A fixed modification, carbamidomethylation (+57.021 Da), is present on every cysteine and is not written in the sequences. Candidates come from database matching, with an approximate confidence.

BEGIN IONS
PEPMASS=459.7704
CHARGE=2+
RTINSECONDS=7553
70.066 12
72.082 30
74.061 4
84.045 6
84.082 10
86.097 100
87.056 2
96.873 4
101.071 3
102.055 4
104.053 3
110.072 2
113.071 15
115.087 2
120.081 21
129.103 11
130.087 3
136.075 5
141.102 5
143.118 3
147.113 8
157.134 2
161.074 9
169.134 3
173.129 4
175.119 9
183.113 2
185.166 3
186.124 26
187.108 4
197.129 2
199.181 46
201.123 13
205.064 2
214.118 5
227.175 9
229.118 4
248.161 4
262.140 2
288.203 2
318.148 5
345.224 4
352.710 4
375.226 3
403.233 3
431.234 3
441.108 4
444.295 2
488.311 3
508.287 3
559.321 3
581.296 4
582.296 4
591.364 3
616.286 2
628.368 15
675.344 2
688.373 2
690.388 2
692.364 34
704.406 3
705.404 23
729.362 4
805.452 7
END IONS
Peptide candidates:
1. LIGM[+15.9949]LLDK | very strong
Modified residues: oxidation on M4
Formula: C41H75N9O12S
Precursor error: +0.7 ppm
Backbone bonds with an ion: 6 of 7
Measured neutral mass: 917.526 Da
Peptide ends: one end was not made by the enzyme
Residues the ladder does not order: G3-M4
Peak assignments: 84.082 imm(K-17), 86.097 imm(L/I), 104.053 imm(M), 129.103 y1-18, 130.087 y1-17, 147.113 y1, 199.181 a2, 201.123 int LD-28, 205.064 int GM[+15.9949], 227.175 b2, 229.118 int LD, 262.140 y2, 318.148 int IGM[+15.9949], 375.226 y3, 403.233 y7(2+), 431.234 b4, 488.311 y4, 628.368 y6-64, 675.344 y6-17, 692.364 y6, 805.452 y7

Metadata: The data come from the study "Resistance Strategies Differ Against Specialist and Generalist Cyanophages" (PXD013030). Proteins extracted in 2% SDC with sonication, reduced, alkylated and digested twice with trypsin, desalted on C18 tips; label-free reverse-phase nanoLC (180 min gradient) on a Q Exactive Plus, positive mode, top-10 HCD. Experimental condition: organism: Synechococcus; treatment: cyanophage infection. The protease used was trypsin. Dissociation method: HCD.